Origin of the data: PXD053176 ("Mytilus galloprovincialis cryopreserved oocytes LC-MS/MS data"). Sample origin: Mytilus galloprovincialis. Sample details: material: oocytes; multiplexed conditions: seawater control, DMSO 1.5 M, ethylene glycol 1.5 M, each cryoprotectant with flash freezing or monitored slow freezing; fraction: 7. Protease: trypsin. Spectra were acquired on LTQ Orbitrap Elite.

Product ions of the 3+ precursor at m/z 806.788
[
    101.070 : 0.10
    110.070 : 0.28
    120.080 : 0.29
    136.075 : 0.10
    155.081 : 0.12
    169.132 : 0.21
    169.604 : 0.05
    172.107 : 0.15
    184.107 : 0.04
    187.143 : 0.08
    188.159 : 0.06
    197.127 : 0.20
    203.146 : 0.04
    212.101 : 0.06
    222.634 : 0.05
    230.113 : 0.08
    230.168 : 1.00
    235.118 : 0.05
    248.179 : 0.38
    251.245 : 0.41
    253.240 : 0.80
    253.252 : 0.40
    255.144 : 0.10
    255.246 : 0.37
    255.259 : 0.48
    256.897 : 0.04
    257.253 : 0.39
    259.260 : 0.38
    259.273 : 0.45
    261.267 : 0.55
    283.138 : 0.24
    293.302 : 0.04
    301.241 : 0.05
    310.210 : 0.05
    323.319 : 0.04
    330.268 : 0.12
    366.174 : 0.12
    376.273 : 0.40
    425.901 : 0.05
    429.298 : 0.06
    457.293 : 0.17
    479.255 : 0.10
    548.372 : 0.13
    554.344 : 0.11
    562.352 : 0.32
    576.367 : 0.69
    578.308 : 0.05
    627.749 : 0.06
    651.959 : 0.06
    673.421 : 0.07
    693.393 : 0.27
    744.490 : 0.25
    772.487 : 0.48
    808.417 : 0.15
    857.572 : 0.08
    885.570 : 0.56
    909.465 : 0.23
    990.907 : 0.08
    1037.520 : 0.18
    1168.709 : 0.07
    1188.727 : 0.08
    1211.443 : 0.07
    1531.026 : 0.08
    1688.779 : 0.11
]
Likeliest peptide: FAK[TMT6plex]PVLPGQTLQTDMWK[TMT6plex] - 99%
Formula: C107[13C]8H182N24[15N]2O28S
Calculated mass: 2417.3547 Da
Bond coverage: 10 of 16
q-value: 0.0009
Source protein: Peroxisomal multifunctional enzyme type 2 (MGAL_10B024221, A0A8B6HP91)
Residues: 554-570
Taxon: Mytilus galloprovincialis
Neutral mass: 2417.342 Da
Residues whose order the peaks leave open: F1-K3, P7-L11
Marked peaks:
| m/z | ion |
|---|---|
| 101.070 | immonium Q |
| 120.080 | immonium F |
| 230.168 | cleaved tag |
| 283.138 | internal PGQ |
| 310.210 | internal PVL |
| 376.273 | y1 |
| 548.372 | a3 |
| 562.352 | y2 |
| 576.367 | b3 |
| 673.421 | b4 |
| 693.393 | y3 |
| 744.490 | a5 |
| 772.487 | b5 |
| 808.417 | y4 |
| 857.572 | a6 |
| 885.570 | b6 |
| 909.465 | y5 |
| 1037.520 | y6 |